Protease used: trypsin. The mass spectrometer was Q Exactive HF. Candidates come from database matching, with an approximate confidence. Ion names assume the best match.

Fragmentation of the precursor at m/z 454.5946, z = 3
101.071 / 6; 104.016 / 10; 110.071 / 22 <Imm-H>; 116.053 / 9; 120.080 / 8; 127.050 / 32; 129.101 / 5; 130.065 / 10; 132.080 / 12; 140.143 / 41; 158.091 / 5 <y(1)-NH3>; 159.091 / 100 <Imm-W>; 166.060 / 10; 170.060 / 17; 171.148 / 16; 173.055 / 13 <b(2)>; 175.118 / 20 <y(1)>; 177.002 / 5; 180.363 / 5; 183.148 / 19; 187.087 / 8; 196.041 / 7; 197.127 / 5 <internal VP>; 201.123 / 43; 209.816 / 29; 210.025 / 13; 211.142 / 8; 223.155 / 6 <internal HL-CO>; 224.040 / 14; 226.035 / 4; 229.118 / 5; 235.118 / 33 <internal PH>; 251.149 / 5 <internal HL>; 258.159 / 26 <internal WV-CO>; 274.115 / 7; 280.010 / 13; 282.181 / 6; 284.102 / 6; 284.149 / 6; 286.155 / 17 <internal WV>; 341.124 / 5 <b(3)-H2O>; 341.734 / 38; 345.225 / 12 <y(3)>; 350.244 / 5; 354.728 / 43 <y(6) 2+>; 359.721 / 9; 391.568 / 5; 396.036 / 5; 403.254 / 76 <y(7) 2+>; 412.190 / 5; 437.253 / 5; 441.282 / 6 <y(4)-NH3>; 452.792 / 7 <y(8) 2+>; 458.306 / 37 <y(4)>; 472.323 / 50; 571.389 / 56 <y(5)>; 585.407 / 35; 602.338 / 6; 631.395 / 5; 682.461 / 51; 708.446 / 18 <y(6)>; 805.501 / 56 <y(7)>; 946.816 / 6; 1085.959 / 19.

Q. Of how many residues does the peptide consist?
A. The peptide is 12 residues long.

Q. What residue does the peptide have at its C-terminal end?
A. R (arginine).

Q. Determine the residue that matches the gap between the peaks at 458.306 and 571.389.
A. Observed difference: 113.083. Matching residue: leucine or isoleucine (L/I). Residue mass: 113.084.

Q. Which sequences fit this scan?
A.
1. GDWVVPHLLGLR (85%)
2. GDWVVPHLLGIR (15%)

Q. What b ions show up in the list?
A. b2.

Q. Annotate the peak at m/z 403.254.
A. At m/z 403.254: y(7) 2+, corresponding to the last 7 residues (PHLLGLR), charge 2+.

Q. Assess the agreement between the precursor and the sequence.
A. Using the theoretical m/z of 454.5945, one obtains an error of +0.3 ppm.